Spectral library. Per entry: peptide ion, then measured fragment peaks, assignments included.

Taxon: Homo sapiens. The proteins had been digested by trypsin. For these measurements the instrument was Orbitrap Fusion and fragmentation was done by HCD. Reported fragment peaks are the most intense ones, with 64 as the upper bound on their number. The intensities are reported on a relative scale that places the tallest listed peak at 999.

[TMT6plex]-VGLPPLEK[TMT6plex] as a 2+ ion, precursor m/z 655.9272
[
173.15 / 16
173.46 / 84
175.12 / 19
176.16 / 13
184.11 / 14
188.16 / 14
212.10 / 103
230.17 / 247 intact tag
301.24 / 89 a1
311.17 / 33
323.16 / 12
329.24 / 166 b1
358.23 / 29 y4²⁺
376.28 / 133 y1
386.26 / 259 b2
406.76 / 120 y5²⁺
416.25 / 13
437.24 / 26 internal PPLE
471.35 / 257 a3
487.73 / 23
488.24 / 28
489.30 / 20
496.25 / 12
498.34 / 18
499.34 / 590 b3
505.32 / 61 y2
548.26 / 13
576.28 / 39
596.40 / 28 b4
618.41 / 37 y3
628.29 / 25
629.38 / 23
645.31 / 193
646.92 / 17 parent-H2O²⁺
649.70 / 15
663.31 / 26
715.46 / 174 y4
728.45 / 16
744.39 / 21
749.36 / 21
777.36 / 143
778.54 / 13 a6
794.50 / 14 y5-H2O
806.54 / 24 b6
811.51 / 31
812.51 / 999 y5
858.43 / 26
859.43 / 27
862.44 / 25
890.44 / 58
891.44 / 60
905.91 / 16
925.59 / 32 y6
935.58 / 36 b7
953.59 / 16
955.48 / 195
963.49 / 14
964.50 / 17
982.61 / 166 y7
991.48 / 43
1081.68 / 42
1152.73 / 62
1153.72 / 164
1156.73 / 185
]
Assignment confidence: confident

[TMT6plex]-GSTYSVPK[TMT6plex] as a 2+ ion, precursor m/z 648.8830
[
110.07 / 91
173.45 / 35
230.17 / 329 intact tag
248.18 / 64
287.19 / 38 b1
315.26 / 24
319.21 / 23
343.25 / 55
346.23 / 25 a2
374.22 / 59 b2
376.28 / 100 y1
414.33 / 24
436.77 / 89
442.32 / 48
463.31 / 92
468.77 / 25
472.33 / 30
473.33 / 786 y2
475.27 / 84 b3
571.37 / 34
572.40 / 56 y3
608.86 / 110
609.11 / 58
610.34 / 41 a4
613.36 / 23
613.61 / 37
616.37 / 999
619.36 / 32
624.86 / 26
625.10 / 24
626.87 / 37
627.37 / 39
634.38 / 24
638.34 / 116 b4
639.88 / 83 parent-H2O²⁺
640.38 / 88 parent-H2O²⁺ isotope
641.36 / 25
659.43 / 91 y4
667.86 / 23
697.37 / 28 a5
707.35 / 44 b5-H2O
725.37 / 323 b5
731.34 / 54
769.43 / 48
778.43 / 25
780.95 / 66
790.41 / 41
796.44 / 146 a6
806.43 / 95 b6-H2O
822.49 / 71 y5
824.44 / 404 b6
847.43 / 23
847.94 / 33
889.48 / 47
923.54 / 36 y6
939.50 / 32
1010.57 / 29 y7
1067.59 / 70
1073.60 / 49
1074.60 / 95
1076.61 / 51
1138.63 / 103
1139.63 / 250
1142.64 / 289
]
Assignment confidence: confident